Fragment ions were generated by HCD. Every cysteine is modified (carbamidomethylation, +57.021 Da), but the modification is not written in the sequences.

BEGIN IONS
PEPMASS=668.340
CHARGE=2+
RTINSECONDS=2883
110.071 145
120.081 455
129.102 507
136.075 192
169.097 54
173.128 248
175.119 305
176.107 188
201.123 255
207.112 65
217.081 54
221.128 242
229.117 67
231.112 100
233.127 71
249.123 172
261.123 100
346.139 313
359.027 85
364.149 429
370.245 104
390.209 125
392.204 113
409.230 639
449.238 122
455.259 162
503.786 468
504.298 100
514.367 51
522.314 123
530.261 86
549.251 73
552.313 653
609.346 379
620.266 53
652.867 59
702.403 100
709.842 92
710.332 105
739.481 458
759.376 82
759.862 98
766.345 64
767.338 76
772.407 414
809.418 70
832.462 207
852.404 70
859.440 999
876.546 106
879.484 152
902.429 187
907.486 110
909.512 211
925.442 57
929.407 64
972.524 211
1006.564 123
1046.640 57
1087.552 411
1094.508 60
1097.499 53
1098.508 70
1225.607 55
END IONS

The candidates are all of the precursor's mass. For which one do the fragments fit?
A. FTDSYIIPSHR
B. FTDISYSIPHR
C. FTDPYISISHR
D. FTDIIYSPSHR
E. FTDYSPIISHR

Option B: FTDISYSIPHR. b and y ions matched: 6 for A, 10 for B, 5 for C, 6 for D and 5 for E.

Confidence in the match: very high
Assigned peaks: 175.12 -> y1, 409.23 -> y3, 522.31 -> y4, 609.35 -> y5, 772.41 -> y6, 859.44 -> y7, 972.52 -> y8, 1087.55 -> y9, 249.12 -> b2, 364.15 -> b3, 392.20 -> y3-NH3, 231.11 -> b2-H2O, 346.14 -> b3-H2O, 221.13 -> a2, 173.13 -> int(IS-CO), 201.12 -> int(IS), 217.08 -> int(TD), 229.12 -> int(DI), 110.07 -> immonium H, 120.08 -> immonium F, 136.08 -> immonium Y